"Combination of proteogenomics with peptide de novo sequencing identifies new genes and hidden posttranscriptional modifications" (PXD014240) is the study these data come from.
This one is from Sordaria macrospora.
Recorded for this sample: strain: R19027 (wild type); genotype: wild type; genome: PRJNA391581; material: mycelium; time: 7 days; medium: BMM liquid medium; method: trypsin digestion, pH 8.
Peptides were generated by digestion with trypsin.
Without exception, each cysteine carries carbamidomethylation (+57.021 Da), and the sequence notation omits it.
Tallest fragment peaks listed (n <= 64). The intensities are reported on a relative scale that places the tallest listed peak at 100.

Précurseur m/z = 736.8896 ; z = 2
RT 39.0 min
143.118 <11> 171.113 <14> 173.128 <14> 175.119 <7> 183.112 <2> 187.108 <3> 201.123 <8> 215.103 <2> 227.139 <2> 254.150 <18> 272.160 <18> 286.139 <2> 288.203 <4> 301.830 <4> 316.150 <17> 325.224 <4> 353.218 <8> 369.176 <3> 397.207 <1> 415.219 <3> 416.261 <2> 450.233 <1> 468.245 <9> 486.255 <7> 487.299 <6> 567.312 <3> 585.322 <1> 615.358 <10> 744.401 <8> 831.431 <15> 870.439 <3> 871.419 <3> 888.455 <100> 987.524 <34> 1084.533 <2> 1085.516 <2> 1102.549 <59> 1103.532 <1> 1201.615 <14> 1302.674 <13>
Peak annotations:
- 175.119: y1
- 288.203: y2
- 416.261: y3
- 487.299: y4
- 615.358: y5
- 744.401: y6
- 831.431: y7
- 888.455: y8
- 987.524: y9
- 1102.549: y10
- 1201.615: y11
- 1302.674: y12
- 171.113: b2
- 272.160: b3
- 486.255: b5
- 585.322: b6
- 870.439: y8-18
- 871.419: y8-17
- 1084.533: y10-18
- 1085.516: y10-17
- 254.150: b3-18
- 353.218: b4-18
- 468.245: b5-18
- 567.312: b6-18
- 143.118: a2
- 173.128: VT-28 internal
- 183.112: VT-18 internal
- 187.108: VD-28 internal
- 201.123: VT internal
- 215.103: VD internal
- 316.150: TVD internal
- 415.219: VTVD internal
Top candidate: AVTVDVGSEQAQLR
Probability correct: 99%
Modifications: none; Formula: C61H105N19O23; Calculated monoisotopic mass: 1471.7631 Da; Matched intensity: 96%; Cleavages seen: 12 of 13; From protein: Uncharacterized protein (SMACR_08074, A0A8S8ZPF5); Protein positions: 56-69; Taxon: Sordaria macrospora; Measured neutral mass: 1471.765 Da